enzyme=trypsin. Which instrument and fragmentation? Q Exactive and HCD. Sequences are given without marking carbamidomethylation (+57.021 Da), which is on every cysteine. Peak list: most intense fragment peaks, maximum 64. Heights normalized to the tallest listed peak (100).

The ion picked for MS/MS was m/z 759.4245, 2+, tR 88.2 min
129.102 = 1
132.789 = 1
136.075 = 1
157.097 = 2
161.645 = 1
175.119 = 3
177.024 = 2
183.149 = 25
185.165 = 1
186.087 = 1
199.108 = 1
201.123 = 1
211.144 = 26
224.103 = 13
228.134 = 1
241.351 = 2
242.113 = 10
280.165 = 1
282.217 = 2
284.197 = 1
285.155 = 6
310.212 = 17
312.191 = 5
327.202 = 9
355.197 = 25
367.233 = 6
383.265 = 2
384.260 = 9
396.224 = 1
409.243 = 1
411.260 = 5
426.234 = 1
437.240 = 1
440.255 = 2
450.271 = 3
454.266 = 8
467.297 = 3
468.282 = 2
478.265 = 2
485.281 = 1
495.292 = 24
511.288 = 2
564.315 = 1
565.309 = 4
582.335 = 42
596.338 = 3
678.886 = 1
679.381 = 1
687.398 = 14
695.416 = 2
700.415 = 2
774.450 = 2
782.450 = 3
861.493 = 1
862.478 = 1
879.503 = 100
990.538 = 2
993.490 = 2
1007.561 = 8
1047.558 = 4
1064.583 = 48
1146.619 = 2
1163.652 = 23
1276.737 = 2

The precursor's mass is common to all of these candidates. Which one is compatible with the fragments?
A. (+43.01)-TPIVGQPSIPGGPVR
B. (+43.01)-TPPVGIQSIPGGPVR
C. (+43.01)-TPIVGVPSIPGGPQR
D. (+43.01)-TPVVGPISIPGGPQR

Candidate A. Counting the matched b and y ions gives 16 for A, 8 for B, 11 for C and 6 for D.

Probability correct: 90%
Fragment annotation: 129.102 (internal VG-CO) | 157.097 (internal VG) | 175.119 (y1) | 183.149 (internal PI-CO) | 186.087 (internal GQ) | 201.123 (internal SI) | 211.144 (internal PI) | 224.103 (b2-H2O) | 242.113 (b2) | 285.155 (internal VGQ) | 310.212 (internal PIV) | 327.202 (a3) | 355.197 (b3) | 367.233 (internal PIVG) | 426.234 (internal QPSI) | 440.255 (y9 2+) | 454.266 (b4) | 485.281 (y5) | 495.292 (internal PIVGQ) | 511.288 (b5) | 565.309 (y6-NH3) | 582.335 (y6) | 678.886 (y14-NH3 2+) | 687.398 (y14 2+) | 695.416 (y7) | 782.450 (y8) | 861.493 (y9-H2O) | 862.478 (y9-NH3) | 879.503 (y9) | 990.538 (y10-NH3) | 1007.561 (y10) | 1047.558 (y11-NH3) | 1064.583 (y11) | 1146.619 (y12-NH3) | 1163.652 (y12) | 1276.737 (y13)